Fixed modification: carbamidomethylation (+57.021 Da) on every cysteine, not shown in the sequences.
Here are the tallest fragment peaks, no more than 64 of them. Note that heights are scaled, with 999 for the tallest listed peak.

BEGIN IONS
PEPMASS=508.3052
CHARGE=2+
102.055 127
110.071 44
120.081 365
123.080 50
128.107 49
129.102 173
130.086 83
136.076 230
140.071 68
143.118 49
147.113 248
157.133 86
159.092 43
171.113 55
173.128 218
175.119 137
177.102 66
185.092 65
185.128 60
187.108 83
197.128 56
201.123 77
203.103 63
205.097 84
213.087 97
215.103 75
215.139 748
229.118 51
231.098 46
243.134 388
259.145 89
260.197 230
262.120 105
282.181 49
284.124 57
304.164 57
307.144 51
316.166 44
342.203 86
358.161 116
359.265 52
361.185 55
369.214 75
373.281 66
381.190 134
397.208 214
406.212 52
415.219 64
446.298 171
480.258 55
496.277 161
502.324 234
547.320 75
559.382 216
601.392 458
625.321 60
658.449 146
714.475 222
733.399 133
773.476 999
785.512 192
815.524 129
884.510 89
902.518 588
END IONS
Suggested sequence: ETVALLELK
Estimated probability: 0.60
Could also be: ETAVLLELK, probability 0.20; LEAELSLLK, probability 0.15
Measured neutral mass: 1014.596 Da
Peak assignments, assuming the first:
- a1+, 102.055
- y1-H2O+, 129.102
- y1-NH3+, 130.086
- y1+, 147.113
- a2+, 203.103
- b2-H2O+, 213.087
- b2+, 231.098
- y2+, 260.197
- b5-H2O+, 496.277
- y4+, 502.324
- y7+, 785.512

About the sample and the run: The biological source of the sample is Nicotiana benthamiana. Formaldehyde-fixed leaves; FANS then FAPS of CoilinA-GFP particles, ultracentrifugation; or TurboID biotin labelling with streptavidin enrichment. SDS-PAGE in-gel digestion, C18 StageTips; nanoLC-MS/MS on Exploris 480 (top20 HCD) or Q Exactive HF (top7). The sample: material: leaf nuclear fractions and isolated Cajal bodies; extract: fluorescence-activated sorted nuclei and particles, crosslink reversed; method: label-free, Orbitrap Exploris 480, top20 HCD; pooled peak list. The digestion used trypsin. Peaks come from MaxQuant's processed lists, in which most multiply charged fragments are given as 1+.